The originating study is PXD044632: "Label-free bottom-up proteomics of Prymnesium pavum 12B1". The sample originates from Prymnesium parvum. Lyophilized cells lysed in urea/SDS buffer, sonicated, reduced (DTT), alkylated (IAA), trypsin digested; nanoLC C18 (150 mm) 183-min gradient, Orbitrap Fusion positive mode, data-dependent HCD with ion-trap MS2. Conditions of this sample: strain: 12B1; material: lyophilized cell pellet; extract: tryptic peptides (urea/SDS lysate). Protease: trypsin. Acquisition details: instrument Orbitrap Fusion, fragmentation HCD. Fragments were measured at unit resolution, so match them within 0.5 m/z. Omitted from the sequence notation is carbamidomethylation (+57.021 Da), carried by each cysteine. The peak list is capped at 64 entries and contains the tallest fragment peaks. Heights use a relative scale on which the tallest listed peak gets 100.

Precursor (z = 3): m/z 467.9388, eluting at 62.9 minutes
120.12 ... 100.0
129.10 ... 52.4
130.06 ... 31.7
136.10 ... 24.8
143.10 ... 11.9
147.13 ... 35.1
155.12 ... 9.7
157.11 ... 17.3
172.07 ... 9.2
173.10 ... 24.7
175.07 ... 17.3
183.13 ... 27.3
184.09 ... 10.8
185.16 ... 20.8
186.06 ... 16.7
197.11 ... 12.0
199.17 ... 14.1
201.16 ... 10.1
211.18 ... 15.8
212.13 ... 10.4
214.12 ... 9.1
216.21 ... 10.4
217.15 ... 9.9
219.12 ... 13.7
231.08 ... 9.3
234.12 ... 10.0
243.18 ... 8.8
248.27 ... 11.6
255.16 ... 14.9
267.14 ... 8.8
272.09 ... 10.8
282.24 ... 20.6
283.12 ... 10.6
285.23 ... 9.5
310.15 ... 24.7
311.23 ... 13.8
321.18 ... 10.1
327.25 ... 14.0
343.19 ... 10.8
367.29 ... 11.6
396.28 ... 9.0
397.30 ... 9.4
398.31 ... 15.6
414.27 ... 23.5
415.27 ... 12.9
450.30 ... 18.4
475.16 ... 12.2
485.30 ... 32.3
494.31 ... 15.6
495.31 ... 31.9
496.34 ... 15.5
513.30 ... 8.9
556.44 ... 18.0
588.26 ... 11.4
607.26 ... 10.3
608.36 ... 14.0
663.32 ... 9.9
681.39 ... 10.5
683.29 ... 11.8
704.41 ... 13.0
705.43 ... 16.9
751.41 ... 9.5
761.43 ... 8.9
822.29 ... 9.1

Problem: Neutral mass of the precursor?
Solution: The neutral mass is 1400.795 Da, from (m/z − 1.00728) × 3.

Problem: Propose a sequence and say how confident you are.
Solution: KVVANEGPLALYK 0.99

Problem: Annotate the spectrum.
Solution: 147.13 y1 | 310.15 y2 | 494.31 y4 | 607.26 y5 | 704.41 y6 | 761.43 y7 | 327.25 b3 | 321.18 b6²⁺ | 129.10 y1-H2O | 211.18 b2-NH3 | 495.31 b5-NH3 | 398.31 b4 or b8²⁺ | 136.10 immonium Y

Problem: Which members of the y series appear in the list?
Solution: y1, y2, y4, y5, y6 and y7.

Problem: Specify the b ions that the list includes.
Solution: b3 and b6.

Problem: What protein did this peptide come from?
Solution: Mitochondrial carrier protein (AB1Y20_003624, A0AB34J5C6), residues 296 to 308.

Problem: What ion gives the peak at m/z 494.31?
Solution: The ion observed at m/z 494.31 is y4. It represents the last 4 residues (ALYK), charge 1+.